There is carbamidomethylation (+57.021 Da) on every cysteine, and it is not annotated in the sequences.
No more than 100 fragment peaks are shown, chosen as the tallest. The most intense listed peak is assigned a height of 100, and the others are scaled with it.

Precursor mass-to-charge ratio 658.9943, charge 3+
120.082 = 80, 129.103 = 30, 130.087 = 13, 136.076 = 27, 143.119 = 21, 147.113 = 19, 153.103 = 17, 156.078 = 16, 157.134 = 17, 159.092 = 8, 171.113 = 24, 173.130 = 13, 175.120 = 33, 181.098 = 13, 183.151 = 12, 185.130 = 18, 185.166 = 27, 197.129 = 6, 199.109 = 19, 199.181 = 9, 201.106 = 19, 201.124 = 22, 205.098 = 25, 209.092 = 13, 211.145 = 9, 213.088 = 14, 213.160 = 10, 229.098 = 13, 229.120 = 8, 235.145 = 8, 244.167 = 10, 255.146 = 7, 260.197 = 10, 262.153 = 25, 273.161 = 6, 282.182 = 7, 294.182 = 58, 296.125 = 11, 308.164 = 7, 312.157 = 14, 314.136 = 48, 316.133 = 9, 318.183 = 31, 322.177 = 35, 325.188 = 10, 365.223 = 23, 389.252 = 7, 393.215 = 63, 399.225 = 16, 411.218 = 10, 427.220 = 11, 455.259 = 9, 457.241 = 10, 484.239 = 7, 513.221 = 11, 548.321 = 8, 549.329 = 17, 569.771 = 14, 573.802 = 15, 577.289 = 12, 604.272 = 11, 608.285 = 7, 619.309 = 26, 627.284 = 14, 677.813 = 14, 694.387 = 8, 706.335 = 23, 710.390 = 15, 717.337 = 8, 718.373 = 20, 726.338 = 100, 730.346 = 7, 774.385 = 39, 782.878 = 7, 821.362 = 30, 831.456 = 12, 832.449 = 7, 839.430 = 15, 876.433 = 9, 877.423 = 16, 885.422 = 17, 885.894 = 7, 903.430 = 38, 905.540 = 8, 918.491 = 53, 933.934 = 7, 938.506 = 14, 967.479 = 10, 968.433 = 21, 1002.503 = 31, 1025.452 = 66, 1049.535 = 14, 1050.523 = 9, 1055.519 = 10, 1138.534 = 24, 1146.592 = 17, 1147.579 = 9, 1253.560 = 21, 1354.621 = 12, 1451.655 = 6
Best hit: EPIAIPTDLGFDENCKR [0.99]
PTMs: only the fixed ones; Molecular formula: C85H135N23O29S; Theoretical neutral mass: 1973.9517 Da; Precursor error: +4.8 ppm; Matched intensity: 40%; Cleavages seen: 11 of 16; Observed mass: 1973.961 Da
Interpreted peaks:
175.120: y1
577.289: y4
706.335: y5
821.362: y6
968.433: y7
1025.452: y8
513.221: y8^2
1138.534: y9
569.771: y9^2
1253.560: y10
627.284: y10^2
1354.621: y11
677.813: y11^2
1451.655: y12
726.338: y12^2
782.878: y13^2
717.337: y12-H2O^2
209.092: b2-H2O
322.177: b3-H2O
393.215: b4-H2O
199.109: a2
282.182: PIA internal
296.125: PTD-H2O internal
314.136: PTD internal
318.183: LGF internal
427.220: IPTD internal
484.239: PTDLG internal
120.082: immonium F

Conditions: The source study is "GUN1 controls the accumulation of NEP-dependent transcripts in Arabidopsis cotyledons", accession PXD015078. Source species: Arabidopsis thaliana. Recorded for this sample: strain: Col-0; genotype: wild type; material: seedlings (cotyledons); treatment: lincomycin; time: 6 days after sowing; extract: soluble protein fraction. Proteolytic enzyme: trypsin. Tandem mass spectra were obtained on Q Exactive.